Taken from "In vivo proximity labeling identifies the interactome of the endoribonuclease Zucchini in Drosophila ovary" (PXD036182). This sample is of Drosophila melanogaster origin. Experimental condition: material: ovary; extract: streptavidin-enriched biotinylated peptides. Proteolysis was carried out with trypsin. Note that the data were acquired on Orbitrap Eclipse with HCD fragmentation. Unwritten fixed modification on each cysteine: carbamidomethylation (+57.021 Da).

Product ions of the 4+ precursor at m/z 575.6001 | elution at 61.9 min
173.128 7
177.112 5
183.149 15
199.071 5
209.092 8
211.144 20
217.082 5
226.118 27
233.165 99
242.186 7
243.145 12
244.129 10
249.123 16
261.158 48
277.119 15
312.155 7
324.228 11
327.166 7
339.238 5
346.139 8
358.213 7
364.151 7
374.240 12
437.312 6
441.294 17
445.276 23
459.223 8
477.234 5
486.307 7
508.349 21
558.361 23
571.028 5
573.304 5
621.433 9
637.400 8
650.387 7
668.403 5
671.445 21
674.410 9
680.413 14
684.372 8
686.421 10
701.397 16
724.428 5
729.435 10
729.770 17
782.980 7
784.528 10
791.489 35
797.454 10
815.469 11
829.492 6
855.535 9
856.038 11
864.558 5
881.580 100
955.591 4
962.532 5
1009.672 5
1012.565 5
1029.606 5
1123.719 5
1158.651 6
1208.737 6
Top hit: LFESIKPLFTNKPLILAINK
Match probability: 99%
Chemical formula: C111H183N25O27; Calculated monoisotopic mass: 2298.3715 Da; Error: -0.1 ppm; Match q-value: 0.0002
What each peak is: {"y8": 881.580, "a2": 233.165, "b2": 261.158, "y14^2+": 791.489, "y4": 445.276, "y5": 558.361, "y6": 671.445, "int(PLILA)": 508.349, "int(PL)": 211.144, "y19^3+ isotope": 729.770, "y8^2+": 441.294, "int(FT)": 249.123, "int(PLFTNK)": 701.397, "int(PL-CO)": 183.149, "int(FE)": 277.119, "b18^3+": 680.413, "y2-H2O": 243.145, "y3": 374.240, "b7": 815.469, "int(PLI)": 324.228, "y15^2+ isotope": 856.038, "y7": 784.528, "b7-H2O": 797.454, "y2-NH3": 244.129, "y12^2+": 686.421, "y19^3+": 729.435, "y15^2+": 855.535, "int(PLILAI)": 621.433, "y17^3+": 637.400, "b4-H2O": 459.223, "int(FES-H2O)": 346.139, "y14-NH3^2+": 782.980, "int(FES)": 364.151, "int(PLF)": 358.213, "int(KPLF)": 486.307, "int(IK)": 242.186, "int(PLIL)": 437.312, "b10-H2O": 1158.651, "b4": 477.234, "int(ES-H2O)": 199.071, "int(PLFTN)": 573.304, "y9": 1009.672, "int(ES)": 217.082, "y8-NH3": 864.558, "y10": 1123.719, "int(IKP)": 339.238, "y17^2+": 955.591}